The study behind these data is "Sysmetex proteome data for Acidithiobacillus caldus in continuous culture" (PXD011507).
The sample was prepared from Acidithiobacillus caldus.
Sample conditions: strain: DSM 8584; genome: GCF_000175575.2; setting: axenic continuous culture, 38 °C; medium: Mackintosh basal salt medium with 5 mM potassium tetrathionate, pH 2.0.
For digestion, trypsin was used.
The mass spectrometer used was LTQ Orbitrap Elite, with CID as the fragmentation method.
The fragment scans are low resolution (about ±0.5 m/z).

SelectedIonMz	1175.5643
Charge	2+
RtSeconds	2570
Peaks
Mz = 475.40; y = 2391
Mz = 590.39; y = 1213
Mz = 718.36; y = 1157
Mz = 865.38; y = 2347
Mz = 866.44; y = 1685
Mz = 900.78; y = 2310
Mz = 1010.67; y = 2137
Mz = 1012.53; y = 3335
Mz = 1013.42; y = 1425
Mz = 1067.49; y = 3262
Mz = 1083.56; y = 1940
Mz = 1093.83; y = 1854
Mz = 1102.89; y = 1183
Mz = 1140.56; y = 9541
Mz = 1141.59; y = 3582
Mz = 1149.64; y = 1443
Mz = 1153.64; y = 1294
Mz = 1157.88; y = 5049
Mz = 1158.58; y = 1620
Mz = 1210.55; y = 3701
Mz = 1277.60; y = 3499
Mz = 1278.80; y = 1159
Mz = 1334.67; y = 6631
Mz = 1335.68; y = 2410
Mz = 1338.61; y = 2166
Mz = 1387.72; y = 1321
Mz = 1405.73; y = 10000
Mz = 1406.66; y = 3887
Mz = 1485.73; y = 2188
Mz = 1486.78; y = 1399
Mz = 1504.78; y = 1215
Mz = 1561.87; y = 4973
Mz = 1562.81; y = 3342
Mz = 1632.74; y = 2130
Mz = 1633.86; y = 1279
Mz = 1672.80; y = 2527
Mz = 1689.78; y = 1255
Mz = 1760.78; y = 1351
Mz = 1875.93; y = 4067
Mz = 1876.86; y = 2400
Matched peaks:
| m/z | ion |
|---|---|
| 475.40 | y4 |
| 590.39 | y5 |
| 718.36 | y6 |
| 865.38 | y7 |
| 1012.53 | y8 |
| 1083.56 | y9 |
| 1140.56 | y10 |
| 1277.60 | y11 |
| 1334.67 | y12 |
| 1405.73 | y13 |
| 1504.78 | y14 |
| 1561.87 | y15 |
| 1689.78 | y16 |
| 1010.67 | y19++ |
| 1067.49 | y20++ |
| 1210.55 | b12 |
| 1338.61 | b14 |
| 1485.73 | b15 |
| 1632.74 | b16 |
| 1760.78 | b17 |
| 1875.93 | b18 |
| 1387.72 | y13-H2O |
| 1672.80 | y16-NH3 |
| 866.44 | y7 M+1 |
| 1013.42 | y8 M+1 |
| 1141.59 | y10 M+1 |
| 1278.80 | y11 M+1 |
| 1335.68 | y12 M+1 |
| 1406.66 | y13 M+1 |
| 1562.81 | y15 M+1 |
| 1633.86 | b16 M+1 |
| 1876.86 | b18 M+1 |
Putative peptide: SENTTQQGVAGHGAFFQDTNLK
How sure: almost certain, 99%
Calculated monoisotopic mass: 2349.0986 Da
Share of listed intensity explained: 86%
Termini: one end was not made by the enzyme
Residues the ladder does not order: S1-E2, T4-Q6, T19-K22